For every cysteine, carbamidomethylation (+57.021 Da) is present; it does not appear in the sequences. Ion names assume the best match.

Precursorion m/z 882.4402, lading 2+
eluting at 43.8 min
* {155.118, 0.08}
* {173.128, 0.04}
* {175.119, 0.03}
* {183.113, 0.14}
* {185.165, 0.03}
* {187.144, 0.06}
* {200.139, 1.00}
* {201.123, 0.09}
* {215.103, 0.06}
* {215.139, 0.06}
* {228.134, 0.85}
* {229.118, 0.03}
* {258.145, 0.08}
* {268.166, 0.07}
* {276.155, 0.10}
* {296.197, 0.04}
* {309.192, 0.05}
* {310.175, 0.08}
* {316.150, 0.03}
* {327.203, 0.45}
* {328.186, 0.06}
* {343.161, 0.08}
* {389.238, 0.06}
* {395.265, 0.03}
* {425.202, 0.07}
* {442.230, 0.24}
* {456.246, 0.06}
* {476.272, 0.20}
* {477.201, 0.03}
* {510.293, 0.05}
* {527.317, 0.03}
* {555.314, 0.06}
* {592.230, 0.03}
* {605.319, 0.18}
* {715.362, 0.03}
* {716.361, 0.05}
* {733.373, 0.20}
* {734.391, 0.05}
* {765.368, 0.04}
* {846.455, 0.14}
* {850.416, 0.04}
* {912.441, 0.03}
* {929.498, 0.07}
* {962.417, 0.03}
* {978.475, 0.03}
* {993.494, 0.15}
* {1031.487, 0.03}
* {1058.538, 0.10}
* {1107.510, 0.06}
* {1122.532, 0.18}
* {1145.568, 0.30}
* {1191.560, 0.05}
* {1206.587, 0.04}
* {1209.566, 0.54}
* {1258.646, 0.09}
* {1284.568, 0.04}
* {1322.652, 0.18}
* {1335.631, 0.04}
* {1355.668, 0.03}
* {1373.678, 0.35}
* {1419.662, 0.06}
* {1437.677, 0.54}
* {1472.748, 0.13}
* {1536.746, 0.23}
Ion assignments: 173.128 = internal LS-CO, 183.113 = internal LS-H2O, 200.139 = a_2+, 201.123 = internal LS, 215.103 = internal VD, 228.134 = b_2+, 229.118 = internal DL, 258.145 = y_2-H2O+, 276.155 = y_2+, 309.192 = b_3-H2O+, 310.175 = b_3-NH3+, 316.150 = internal DLS, 327.203 = b_3+, 328.186 = internal LVD, 389.238 = y_3+, 425.202 = b_4-NH3+, 442.230 = b_4+, 476.272 = y_4+, 477.201 = internal LSEM[+15.9949], 527.317 = a_5+, 555.314 = b_5+, 605.319 = y_5+, 715.362 = y_6-H2O+, 733.373 = y_6+, 846.455 = y_7+, 929.498 = y_8-CH4SO+, 993.494 = y_8+, 1058.538 = y_9-CH4SO+, 1122.532 = y_9+, 1145.568 = y_10-CH4SO+, 1191.560 = y_10-H2O+, 1209.566 = y_10+, 1258.646 = y_11-CH4SO+, 1322.652 = y_11+, 1373.678 = y_12-CH4SO+, 1419.662 = y_12-H2O+, 1437.677 = y_12+, 1472.748 = y_13-CH4SO+, 1536.746 = y_13+
Call: NLVDLSEM[+15.9949]IQESIEK
Match probability: 99%
Molecular formula: C74H126N18O29S
Calculated mass: 1762.8659 Da
Explained intensity: 86%
Bond coverage: 12 of 14
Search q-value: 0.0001
Measured neutral mass: 1762.866 Da

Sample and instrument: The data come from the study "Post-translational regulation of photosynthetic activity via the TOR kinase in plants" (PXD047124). Source species: Nicotiana benthamiana. Conditions of this sample: material: leaf; treatment: biotin labelling; extract: streptavidin enrichment of biotinylated proteins. Protease for the digest: trypsin. Peptides were fragmented with HCD and the spectra were recorded on Q Exactive.